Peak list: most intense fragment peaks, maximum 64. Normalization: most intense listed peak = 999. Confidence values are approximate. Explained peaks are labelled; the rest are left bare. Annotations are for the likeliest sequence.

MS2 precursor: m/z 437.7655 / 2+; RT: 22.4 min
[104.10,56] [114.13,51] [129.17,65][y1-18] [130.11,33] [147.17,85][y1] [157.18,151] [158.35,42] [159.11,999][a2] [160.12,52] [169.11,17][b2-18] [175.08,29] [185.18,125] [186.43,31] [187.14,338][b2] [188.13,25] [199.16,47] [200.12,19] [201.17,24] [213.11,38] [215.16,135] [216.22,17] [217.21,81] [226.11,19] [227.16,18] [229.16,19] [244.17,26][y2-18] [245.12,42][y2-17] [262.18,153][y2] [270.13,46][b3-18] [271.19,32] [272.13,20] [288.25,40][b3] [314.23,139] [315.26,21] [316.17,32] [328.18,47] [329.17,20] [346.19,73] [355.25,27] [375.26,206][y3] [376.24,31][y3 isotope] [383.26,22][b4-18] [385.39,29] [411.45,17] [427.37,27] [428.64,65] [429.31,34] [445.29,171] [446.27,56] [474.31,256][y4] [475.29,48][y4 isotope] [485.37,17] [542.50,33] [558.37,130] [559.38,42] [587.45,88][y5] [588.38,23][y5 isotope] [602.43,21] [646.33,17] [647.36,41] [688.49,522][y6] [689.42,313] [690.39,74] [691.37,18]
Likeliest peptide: SVTIVLDK
Assignment confidence: 0.99
Elemental formula: C39H71N9O13
Matched intensity: 54%
Bonds covered: 6 of 7
From protein: SLH domain-containing protein (Ccel_3398, B8I1Q1)
Protein positions: 723-730
Observed mass: 873.516 Da
Order taken from the database: S1-V2

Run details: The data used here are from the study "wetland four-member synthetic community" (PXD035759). The sample: organism: Ruminiclostridium cellulolyticum + Desulfovibrio vulgaris + Methanospirillum hungatei + Methanosaeta concilii; strain: H10 + Hildenborough + JF-1 + GP6; material: cells (quad-culture cell pellet); medium: modified VM medium with 10 g/L cellulose. Digestion protease: trypsin. Instrument: LTQ Orbitrap Elite, HCD. Fragment masses are of low resolution, good to about 0.5 m/z.